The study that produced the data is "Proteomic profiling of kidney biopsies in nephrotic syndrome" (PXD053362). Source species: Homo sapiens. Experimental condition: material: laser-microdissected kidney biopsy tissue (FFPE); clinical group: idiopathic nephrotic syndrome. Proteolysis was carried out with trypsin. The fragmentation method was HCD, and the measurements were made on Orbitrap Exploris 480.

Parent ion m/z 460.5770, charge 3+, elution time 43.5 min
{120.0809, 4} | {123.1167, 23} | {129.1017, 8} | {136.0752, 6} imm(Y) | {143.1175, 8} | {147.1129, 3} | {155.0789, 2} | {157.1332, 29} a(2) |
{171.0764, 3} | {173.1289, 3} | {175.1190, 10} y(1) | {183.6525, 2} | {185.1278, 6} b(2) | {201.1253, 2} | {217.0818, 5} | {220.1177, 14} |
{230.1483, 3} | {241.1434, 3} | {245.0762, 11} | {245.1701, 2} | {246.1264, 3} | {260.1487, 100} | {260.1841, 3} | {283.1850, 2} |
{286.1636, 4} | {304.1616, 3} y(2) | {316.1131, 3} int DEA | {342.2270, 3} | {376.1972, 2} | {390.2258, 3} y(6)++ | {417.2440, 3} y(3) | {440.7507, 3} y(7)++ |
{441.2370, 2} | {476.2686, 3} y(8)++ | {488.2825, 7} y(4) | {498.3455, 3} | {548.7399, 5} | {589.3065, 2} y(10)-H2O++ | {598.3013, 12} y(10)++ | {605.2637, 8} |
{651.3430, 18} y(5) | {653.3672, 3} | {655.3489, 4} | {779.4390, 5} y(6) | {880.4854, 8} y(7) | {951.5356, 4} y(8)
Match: ALDEATKYALER
How sure: 0.99
Calculated mass: 1378.7092 Da; Mass error: -0.1 ppm; Protein: Medium-chain specific acyl-CoA dehydrogenase, mitochondrial (ACADM, P11310); Location: 295-306; Protein's organism: Homo sapiens